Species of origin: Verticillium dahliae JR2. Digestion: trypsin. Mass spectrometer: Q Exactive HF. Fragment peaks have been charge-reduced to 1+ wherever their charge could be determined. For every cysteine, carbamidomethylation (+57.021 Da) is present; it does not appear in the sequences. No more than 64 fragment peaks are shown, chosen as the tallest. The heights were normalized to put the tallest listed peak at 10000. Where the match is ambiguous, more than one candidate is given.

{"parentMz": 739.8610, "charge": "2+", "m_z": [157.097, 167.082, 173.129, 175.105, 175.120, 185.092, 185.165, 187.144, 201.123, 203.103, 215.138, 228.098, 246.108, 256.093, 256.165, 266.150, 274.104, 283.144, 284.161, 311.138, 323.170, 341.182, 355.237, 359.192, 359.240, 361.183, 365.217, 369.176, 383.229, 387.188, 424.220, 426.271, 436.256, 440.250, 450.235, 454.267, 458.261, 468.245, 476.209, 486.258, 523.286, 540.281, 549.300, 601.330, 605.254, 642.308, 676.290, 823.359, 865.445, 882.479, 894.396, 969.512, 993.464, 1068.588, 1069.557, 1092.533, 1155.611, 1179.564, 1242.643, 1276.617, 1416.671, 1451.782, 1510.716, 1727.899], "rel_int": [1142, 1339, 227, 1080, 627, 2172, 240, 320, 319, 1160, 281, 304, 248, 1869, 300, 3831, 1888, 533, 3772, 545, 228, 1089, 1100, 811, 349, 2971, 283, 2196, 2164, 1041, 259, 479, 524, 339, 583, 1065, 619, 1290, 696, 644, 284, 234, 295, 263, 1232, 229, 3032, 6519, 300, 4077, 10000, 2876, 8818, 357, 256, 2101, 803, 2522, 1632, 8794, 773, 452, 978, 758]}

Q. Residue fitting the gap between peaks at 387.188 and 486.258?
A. For a gap of 99.070, the match is valine (V), with residue mass 99.068.

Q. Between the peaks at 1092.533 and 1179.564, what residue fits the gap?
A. The two peaks differ by 87.031; this matches serine (S), residue mass 87.032.

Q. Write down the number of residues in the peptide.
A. The peptide is 14 residues long.

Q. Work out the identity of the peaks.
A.
175.120  y1
361.183  y3
476.209  y4
605.254  y5
676.290  y6
823.359  y7
894.396  y8
993.464  y9
1092.533  y10
1179.564  y11
1276.617  y12
203.103  b2
387.188  b4
486.258  b5
185.092  b2-H2O
369.176  b4-H2O
468.245  b5-H2O
359.192  a4
458.261  a5
266.150  internal PSV-H2O
284.161  internal PSV
383.229  internal PSVV
454.267  internal PSVVA

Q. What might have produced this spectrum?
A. TTPSVVAFAEDGER
Confidence: near certain

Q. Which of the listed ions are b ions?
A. b2, b4 and b5.

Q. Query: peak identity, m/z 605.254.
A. mz=605.254; ion=y5; description=the last 5 residues (EDGER), charge 1+

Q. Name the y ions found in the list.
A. y1, y3, y4, y5, y6, y7, y8, y9, y10, y11 and y12.

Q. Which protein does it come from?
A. Iron-sulfur cluster biogenesis chaperone, mitochondrial (BJF96_g2420, A0A2J8CSB9), residues 77 to 90.